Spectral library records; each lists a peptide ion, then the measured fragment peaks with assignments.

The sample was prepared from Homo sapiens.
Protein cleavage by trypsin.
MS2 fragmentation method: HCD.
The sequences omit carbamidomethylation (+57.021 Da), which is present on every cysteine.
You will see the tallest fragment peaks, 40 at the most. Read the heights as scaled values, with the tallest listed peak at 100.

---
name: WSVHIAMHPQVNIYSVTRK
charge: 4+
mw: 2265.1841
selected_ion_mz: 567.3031
productMz: [110.071, 119.049, 120.081, 129.102, 130.065, 130.086, 136.075, 147.113, 159.091, 159.112, 226.118, 295.684, 314.728, 377.215, 404.260, 439.229, 462.269, 503.329, 510.298, 510.625, 543.312, 552.313, 586.001, 590.361, 594.291, 623.329, 632.009, 635.313, 643.824, 652.869, 686.848, 692.335, 694.370, 700.847, 743.391, 748.876, 753.424, 757.389, 891.443, 962.462]
i: [19.1, 6.0, 11.7, 13.3, 7.8, 5.5, 100.0, 5.4, 22.9, 5.3, 10.9, 6.8, 9.7, 8.3, 17.5, 11.9, 15.3, 19.2, 10.8, 8.5, 12.0, 7.2, 5.4, 92.4, 12.6, 6.1, 6.3, 6.8, 12.9, 10.5, 5.5, 17.2, 7.4, 58.0, 10.2, 6.1, 27.2, 19.5, 5.0, 9.5]
ann: ["immonium H", null, null, "y1-H2O", null, "y1-NH3", "immonium Y", "y1", "immonium W", null, "int(PQ)", "y5^2+", null, "y6^2+", "y3", "int(PQVN)", null, "y4", null, null, null, "int(PQVNI)", null, "y5", "b10^2+", "b5", "y16^3+", "b11-NH3^2+", "b11^2+", "y11^2+", null, "b12-NH3^2+", "b6", "b12^2+", null, "b13-NH3^2+", "y6", "b13^2+", null, "b8"]
ID confidence: secure

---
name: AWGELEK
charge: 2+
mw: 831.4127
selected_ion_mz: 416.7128
productMz: [102.055, 104.053, 110.071, 120.081, 126.055, 129.102, 130.086, 132.081, 136.076, 147.112, 154.049, 159.091, 171.076, 187.086, 189.087, 197.128, 201.123, 217.081, 223.107, 230.129, 235.144, 258.123, 258.146, 276.155, 278.152, 300.154, 326.207, 372.681, 389.239, 420.226, 515.794, 569.340, 575.302, 615.281, 668.408, 682.398, 725.440, 753.435, 761.382, 856.476]
i: [14.1, 24.4, 10.7, 10.5, 25.0, 51.3, 32.6, 23.5, 100.0, 50.3, 21.8, 20.9, 20.5, 38.5, 49.6, 11.8, 9.1, 16.4, 69.0, 34.2, 36.4, 15.6, 9.1, 10.1, 21.9, 9.4, 9.5, 16.6, 12.5, 17.8, 31.6, 52.8, 72.5, 12.6, 16.1, 11.3, 11.3, 24.6, 11.4, 10.5]
ann: ["immonium E", null, null, null, null, "y1-H2O", "y1-NH3", null, null, "y1", null, "immonium W", null, null, null, null, null, null, null, "a2", null, "b2", "y2-H2O", "y2", null, "int(GEL)", null, "y6-NH3^2+", "y3", null, null, null, "y5", null, null, null, null, null, "y6", null]
ID confidence: secure

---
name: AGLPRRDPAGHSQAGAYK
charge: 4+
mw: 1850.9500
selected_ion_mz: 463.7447
productMz: [101.071, 110.071, 120.081, 129.102, 130.086, 136.076, 147.113, 310.176, 347.727, 367.540, 376.871, 383.719, 405.884, 411.558, 433.236, 438.235, 439.237, 442.565, 448.568, 459.242, 459.490, 471.912, 472.247, 491.255, 496.274, 509.271, 532.266, 543.769, 550.806, 564.804, 599.316, 608.321, 620.301, 621.316, 663.347, 724.361, 736.378, 757.897, 771.896, 772.399]
i: [8.5, 25.4, 8.1, 37.4, 28.4, 60.5, 28.7, 12.2, 27.6, 13.9, 6.1, 100.0, 6.1, 9.6, 5.9, 10.0, 12.1, 10.7, 12.1, 8.1, 12.1, 8.0, 11.9, 18.9, 23.3, 21.5, 6.0, 16.6, 15.9, 24.8, 8.9, 9.1, 7.8, 6.6, 6.4, 8.8, 13.8, 16.1, 14.6, 15.2]
ann: ["a2", "immonium H", null, "y1-H2O", "y1-NH3", "immonium Y", "y1", "y2", null, null, "b11^3+", "b7^2+", "b12^3+", null, null, "y4", null, null, "b13^3+", "precursor-H2O^4+", "precursor-NH3^4+", null, "b14^3+", "b15^3+", "b10^2+", "y5", null, "y11^2+", null, "b11^2+", "b12-H2O^2+", "b12^2+", "y6-NH3", null, "b13-H2O^2+", "y7", "b15^2+", null, "b16^2+", "b16^2+ 13C"]
ID confidence: secure